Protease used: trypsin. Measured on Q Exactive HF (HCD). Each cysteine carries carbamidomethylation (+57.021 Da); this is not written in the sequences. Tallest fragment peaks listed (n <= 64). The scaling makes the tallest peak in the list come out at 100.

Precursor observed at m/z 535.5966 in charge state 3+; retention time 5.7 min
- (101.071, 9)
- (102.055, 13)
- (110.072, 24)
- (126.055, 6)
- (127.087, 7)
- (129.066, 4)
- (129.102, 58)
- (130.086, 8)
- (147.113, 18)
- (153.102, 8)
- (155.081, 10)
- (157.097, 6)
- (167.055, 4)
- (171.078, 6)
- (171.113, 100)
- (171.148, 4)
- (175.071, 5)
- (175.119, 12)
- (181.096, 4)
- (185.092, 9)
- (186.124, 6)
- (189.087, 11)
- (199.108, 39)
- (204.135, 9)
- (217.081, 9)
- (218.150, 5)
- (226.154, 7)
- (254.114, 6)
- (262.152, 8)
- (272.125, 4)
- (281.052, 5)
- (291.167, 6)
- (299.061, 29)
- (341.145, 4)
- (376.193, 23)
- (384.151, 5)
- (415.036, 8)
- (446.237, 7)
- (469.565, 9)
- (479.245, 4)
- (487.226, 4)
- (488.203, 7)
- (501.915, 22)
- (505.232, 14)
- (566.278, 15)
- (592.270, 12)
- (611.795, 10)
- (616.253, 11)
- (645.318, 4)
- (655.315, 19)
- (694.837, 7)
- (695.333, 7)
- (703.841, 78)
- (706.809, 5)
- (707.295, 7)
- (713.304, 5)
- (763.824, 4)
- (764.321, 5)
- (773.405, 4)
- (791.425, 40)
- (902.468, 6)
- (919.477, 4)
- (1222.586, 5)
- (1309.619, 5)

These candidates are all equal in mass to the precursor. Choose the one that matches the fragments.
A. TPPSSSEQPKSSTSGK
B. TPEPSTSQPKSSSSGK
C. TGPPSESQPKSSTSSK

Pick A, TPPSSSEQPKSSTSGK. Matches among the b and y ions: 13 for A, 5 for B and 1 for C.

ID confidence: 0.99
Assigned peaks: y1+ = 147.113, y2+ = 204.135, y3+ = 291.167, y5+ = 479.245, y6+ = 566.278, y8+ = 791.425, y9+ = 919.477, y12+ = 1222.586, y12++ = 611.795, y13+ = 1309.619, y13++ = 655.315, y14++ = 703.841, y14+++ = 469.565, y15+++ = 501.915, b2+ = 199.108, y1-H2O+ = 129.102, y1-NH3+ = 130.086, y2-H2O+ = 186.124, y14-H2O++ = 694.837, y14-NH3++ = 695.333, b2-H2O+ = 181.096, a2+ = 171.113, internal PS-CO = 157.097, internal ST-H2O = 171.078, internal SS = 175.071, internal PS = 185.092, internal ST = 189.087, internal SE = 217.081, internal PK = 226.154, internal PSS-H2O = 254.114, internal PSS = 272.125, internal PSSSEQ = 616.253, Q immonium = 101.071, E immonium = 102.055